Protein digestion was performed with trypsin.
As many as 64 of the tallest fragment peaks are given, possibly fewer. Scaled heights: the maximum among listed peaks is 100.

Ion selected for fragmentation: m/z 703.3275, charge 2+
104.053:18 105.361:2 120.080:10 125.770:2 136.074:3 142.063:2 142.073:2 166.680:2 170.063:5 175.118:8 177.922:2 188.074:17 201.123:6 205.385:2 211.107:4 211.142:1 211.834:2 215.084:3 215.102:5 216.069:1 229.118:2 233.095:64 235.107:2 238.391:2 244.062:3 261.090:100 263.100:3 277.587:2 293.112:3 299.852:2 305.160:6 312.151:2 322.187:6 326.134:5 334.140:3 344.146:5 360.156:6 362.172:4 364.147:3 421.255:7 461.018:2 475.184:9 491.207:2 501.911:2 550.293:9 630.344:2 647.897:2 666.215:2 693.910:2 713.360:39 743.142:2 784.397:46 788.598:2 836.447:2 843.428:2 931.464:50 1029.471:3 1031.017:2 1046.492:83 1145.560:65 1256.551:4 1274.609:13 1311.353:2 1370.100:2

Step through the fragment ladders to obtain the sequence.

A neutral mass of 1404.640 Da follows from the precursor at m/z 703.3275 with charge 2+.

y series, C-terminal end first, starting from the mass of water plus a proton (19.018):
y1 175.118: +156.100 = R
y2 322.187: +147.069 = F
y3 421.255: +99.068 = V
y4 550.293: +129.038 = E
y5 713.360: +163.067 = Y
y6 784.397: +71.037 = A
y7 931.464: +147.067 = F
y8 1046.492: +115.028 = D
y9 1145.560: +99.068 = V
y10 1274.609: +129.049 = E
The gap from the last y ion to the whole peptide (MH+) is 131.04, which corresponds to M

Take a proton (1.007) as the start and read the b series from the N-terminus:
b2 261.090: +260.083 = a mass that would fit E + M
b3 360.156: +99.066 = V
b4 475.184: +115.028 = D

The peptide in the match is MEVDFAYEVFR, at 1404.638 Da by calculation.

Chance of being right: 0.99
Interpreted peaks: b2 261.090, y8 1046.492, y9 1145.560, a2 233.095, y7 931.464, y6 784.397, y5 713.360, imm. M 104.053, y10 1274.609, imm. F 120.080, b4 475.184, y4 550.293, y1 175.118, y3 421.255, y2-17 305.160, internal EV-28 201.123, b3 360.156, y2 322.187, internal EVD 344.146, internal VD 215.102, internal EVD-18 326.134, internal EV-18 211.107, internal VDF 362.172, internal YE 293.112, internal DFA 334.140, internal AYE 364.147, imm. Y 136.074, y8-17 1029.471, internal DF 263.100, internal AY 235.107, internal EV 229.118